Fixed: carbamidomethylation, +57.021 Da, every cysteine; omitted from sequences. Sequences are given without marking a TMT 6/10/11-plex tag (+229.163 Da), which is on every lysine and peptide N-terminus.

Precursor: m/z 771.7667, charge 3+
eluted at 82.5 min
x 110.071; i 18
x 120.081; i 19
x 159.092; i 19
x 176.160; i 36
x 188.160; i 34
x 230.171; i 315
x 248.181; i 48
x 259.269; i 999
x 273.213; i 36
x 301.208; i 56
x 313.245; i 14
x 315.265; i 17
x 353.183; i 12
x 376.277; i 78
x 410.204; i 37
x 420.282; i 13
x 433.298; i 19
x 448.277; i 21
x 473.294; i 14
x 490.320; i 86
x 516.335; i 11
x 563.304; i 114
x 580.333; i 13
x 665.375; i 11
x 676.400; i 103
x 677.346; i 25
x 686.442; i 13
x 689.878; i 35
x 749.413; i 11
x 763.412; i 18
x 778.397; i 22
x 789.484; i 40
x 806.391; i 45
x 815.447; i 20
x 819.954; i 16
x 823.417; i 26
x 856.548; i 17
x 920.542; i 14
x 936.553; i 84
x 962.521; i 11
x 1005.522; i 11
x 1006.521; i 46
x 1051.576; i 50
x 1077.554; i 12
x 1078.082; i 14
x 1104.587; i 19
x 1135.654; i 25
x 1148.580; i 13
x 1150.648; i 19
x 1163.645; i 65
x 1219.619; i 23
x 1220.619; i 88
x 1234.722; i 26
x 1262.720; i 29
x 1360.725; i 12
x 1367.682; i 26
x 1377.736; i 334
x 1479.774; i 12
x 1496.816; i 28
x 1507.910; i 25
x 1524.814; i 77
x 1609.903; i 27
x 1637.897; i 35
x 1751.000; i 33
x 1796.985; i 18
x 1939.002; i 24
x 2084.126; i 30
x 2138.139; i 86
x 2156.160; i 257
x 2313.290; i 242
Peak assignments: imm. F at 120.081; imm. W at 159.092; cleaved tag at 230.171; a1 at 273.213; b1 at 301.208; y1 at 376.277; a2 at 420.282; b2 at 448.277; y2-NH3 at 473.294; y2 at 490.320; b3 at 563.304; y3 at 676.400; b4 at 677.346; a5 at 778.397; y4 at 789.484; b5 at 806.391; y5 at 936.553; y6 at 1051.576; a6 at 1135.654; y7 at 1150.648; b6 at 1163.645; a7 at 1234.722; b7 at 1262.720; b8-NH3 at 1360.725; b8 at 1377.736; a9 at 1496.816; y8 at 1507.910; b9 at 1524.814; a10 at 1609.903; b10 at 1637.897; y10 at 1751.000; prec at 2313.290
Interpretation: AFDNEKVDFLWNK, probability 99%
Mods: only the fixed ones; Formula: C100[13C]12H168N21[15N]3O28; Calculated mass: 2312.2774 Da; Explained intensity: 50%; Backbone bonds with an ion: 12 of 12; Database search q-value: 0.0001; Protein's organism: Bacillus subtilis; Order not fixed by the main ion series: none

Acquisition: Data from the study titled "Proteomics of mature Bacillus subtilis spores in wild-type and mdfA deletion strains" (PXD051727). Organism(s): Bacillus subtilis PY79. Sample conditions: strain: PY79; material: mature spores; extract: high pH reversed-phase peptide fraction; fraction: 6. Enzymatic digestion was performed using trypsin. Instrument = Orbitrap Fusion.